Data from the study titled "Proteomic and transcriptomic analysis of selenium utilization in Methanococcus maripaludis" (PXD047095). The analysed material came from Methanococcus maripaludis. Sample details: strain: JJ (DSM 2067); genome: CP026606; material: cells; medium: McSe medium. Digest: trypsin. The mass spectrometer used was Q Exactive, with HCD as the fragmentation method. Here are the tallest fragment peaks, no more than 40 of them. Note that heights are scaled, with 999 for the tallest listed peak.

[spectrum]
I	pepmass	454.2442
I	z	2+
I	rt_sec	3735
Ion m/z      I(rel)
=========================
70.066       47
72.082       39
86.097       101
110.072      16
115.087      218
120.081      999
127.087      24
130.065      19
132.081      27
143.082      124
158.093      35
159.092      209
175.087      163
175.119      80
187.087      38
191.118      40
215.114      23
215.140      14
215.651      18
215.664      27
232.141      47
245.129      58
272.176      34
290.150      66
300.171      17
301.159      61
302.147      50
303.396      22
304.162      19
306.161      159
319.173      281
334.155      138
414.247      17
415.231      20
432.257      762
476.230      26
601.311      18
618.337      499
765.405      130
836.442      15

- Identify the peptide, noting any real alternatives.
  AAFWLSGR (prob. 99%)

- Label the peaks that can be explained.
  86.097 immonium L/I, 115.087 a2, 120.081 immonium F, 143.082 b2, 158.093 y1-NH3, 159.092 immonium W, 175.119 y1, 215.114 y2-NH3, 232.141 y2, 272.176 internal-WL-CO, 290.150 b3, 300.171 internal-WL, 301.159 y3-H2O, 302.147 y3-NH3, 306.161 internal-FW-CO, 319.173 y3, 334.155 internal-FW, 414.247 y4-H2O, 415.231 y4-NH3, 432.257 y4, 476.230 b4, 601.311 y5-NH3, 618.337 y5, 765.405 y6, 836.442 y7

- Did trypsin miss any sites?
  No, none.

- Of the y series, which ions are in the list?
  y1, y2, y3, y4, y5, y6 and y7.

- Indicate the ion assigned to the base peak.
  At m/z 120.081 the ion is immonium F, which denotes the immonium ion of phenylalanine.